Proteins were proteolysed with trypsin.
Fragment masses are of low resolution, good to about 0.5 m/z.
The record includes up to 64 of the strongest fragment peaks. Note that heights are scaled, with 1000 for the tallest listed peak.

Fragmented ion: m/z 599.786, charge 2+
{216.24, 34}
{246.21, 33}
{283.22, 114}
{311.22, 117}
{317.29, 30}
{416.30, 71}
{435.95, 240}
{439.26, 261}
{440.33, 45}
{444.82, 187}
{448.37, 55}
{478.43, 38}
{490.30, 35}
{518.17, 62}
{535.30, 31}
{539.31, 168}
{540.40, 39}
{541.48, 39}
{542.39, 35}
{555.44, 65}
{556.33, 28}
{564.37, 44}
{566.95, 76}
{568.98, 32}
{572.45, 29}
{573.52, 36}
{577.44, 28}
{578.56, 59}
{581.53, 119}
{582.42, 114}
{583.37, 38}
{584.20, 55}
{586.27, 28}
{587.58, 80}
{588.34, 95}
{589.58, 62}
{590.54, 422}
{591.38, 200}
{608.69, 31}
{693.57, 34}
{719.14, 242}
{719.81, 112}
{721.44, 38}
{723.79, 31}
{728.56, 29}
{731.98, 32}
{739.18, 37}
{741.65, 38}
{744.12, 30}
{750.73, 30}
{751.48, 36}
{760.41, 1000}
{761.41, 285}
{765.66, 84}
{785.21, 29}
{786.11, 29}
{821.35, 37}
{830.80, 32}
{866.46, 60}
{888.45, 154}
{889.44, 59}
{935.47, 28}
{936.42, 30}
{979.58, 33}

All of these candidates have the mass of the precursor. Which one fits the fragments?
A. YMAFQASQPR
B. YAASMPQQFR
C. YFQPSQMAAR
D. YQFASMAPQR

C fits best. Count the b and y ions that match: 1 for A, 2 for B, 10 for C and 4 for D.

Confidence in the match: 0.99
Explained peaks: 246.21 y2+, 283.22 a2+, 311.22 b2+, 317.29 y3+, 435.95 y8-H2O++, 439.26 b3+, 440.33 b3+ isotope, 444.82 y8++, 448.37 y4+, 590.54 prec-H2O++, 751.48 b6+, 760.41 y7+, 761.41 y7+ isotope, 888.45 y8+, 889.44 y8+ isotope, 935.47 b8-H2O+, 936.42 b8-NH3+